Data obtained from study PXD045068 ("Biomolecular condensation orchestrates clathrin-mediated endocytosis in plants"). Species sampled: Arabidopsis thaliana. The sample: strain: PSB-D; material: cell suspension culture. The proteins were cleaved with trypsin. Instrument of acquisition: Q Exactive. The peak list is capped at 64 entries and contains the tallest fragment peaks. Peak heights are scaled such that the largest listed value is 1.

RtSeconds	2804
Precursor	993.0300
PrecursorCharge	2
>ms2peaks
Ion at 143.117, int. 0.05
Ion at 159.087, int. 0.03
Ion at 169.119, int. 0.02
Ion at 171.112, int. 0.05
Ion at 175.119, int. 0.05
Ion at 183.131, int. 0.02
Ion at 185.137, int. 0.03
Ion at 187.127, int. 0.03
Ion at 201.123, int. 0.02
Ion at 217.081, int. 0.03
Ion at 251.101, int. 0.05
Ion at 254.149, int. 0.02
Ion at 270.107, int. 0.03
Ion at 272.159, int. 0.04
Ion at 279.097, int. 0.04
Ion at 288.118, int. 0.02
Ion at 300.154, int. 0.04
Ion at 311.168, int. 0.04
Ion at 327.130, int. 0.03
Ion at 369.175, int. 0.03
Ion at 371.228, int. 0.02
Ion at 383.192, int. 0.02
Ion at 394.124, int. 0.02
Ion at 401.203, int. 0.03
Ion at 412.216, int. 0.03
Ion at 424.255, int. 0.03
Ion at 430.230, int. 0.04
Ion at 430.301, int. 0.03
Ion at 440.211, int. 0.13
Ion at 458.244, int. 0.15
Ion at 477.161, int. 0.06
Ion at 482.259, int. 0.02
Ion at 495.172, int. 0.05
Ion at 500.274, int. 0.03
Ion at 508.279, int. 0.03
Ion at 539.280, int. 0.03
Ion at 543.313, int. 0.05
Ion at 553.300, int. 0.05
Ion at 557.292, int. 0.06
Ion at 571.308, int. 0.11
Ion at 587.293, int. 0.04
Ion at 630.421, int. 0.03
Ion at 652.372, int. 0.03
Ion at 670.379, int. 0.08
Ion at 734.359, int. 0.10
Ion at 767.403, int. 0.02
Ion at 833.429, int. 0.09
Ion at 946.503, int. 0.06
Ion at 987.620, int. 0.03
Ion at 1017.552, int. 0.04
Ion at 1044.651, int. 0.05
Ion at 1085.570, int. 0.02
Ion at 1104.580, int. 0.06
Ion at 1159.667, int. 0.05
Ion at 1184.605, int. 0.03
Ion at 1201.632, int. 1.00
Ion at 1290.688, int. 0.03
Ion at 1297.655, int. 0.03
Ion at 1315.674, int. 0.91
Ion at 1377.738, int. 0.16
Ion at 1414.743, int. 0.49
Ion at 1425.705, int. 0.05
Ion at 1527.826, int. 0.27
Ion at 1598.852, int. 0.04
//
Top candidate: GIESALVNPSALVFEPWR
Certainty: confident, 99%
Calculated monoisotopic mass: 1984.0418 Da; Error: +1.8 ppm; Matched intensity: 73%
Annotation:
y1	175.119
y3	458.244
y4	587.293
y5	734.359
y6	833.429
y7	946.503
y8	1017.552
y9	1104.580
y10	1201.632
y11	1315.674
y12	1414.743
y14	1598.852
b2	171.112
b3	300.154
b6	571.308
b7	670.379
y10-NH3	1184.605
y11-H2O	1297.655
b4-H2O	369.175
b5-H2O	440.211
b6-H2O	553.300
b7-H2O	652.372
a2	143.117
a3	272.159
a6	543.313
int(ES)	217.081
int(ESA-H2O)	270.107
int(ESA)	288.118
int(VNP)	311.168
int(SALV)	371.228
int(IESA)	401.203
int(LVNP)	424.255